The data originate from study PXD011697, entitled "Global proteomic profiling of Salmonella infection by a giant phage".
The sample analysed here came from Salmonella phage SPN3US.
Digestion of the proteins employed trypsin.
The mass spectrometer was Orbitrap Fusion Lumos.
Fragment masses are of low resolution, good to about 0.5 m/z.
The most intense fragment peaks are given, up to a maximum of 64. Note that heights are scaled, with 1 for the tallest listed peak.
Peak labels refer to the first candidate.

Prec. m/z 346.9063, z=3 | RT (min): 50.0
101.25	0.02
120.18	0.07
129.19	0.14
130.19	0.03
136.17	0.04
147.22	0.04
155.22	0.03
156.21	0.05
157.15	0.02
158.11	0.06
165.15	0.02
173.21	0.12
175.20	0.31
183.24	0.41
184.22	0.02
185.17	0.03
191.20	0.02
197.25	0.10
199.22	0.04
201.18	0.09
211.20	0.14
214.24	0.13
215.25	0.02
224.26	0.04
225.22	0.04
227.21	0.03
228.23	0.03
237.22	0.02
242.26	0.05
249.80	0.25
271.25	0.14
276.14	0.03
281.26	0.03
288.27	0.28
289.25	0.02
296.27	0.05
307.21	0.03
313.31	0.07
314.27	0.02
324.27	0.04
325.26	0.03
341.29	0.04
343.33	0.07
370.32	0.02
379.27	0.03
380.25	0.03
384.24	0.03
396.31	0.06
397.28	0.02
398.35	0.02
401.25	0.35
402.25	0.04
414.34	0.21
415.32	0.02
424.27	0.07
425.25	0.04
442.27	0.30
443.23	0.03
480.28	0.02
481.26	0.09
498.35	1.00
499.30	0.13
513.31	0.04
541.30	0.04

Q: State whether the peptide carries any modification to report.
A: No modification to report.

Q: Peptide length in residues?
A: It has 9 residues.

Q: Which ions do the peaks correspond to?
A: 175.20 y1, 201.18 y3++, 214.24 a2, 224.26 b2-H2O, 225.22 b2-NH3, 242.26 b2, 249.80 y4++, 271.25 b5++ or y2-NH3, 288.27 y2, 343.33 b3, 401.25 y3, 402.25 y3 isotope, 442.27 b4, 443.23 b4 isotope, 498.35 y4, 499.30 y4 isotope

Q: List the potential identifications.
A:
1. KITVVPILR	99%

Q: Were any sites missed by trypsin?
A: The sequence shows 1: after K1.

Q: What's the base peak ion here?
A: m/z 498.35, ion y4, the last 4 residues (PILR), charge 1+.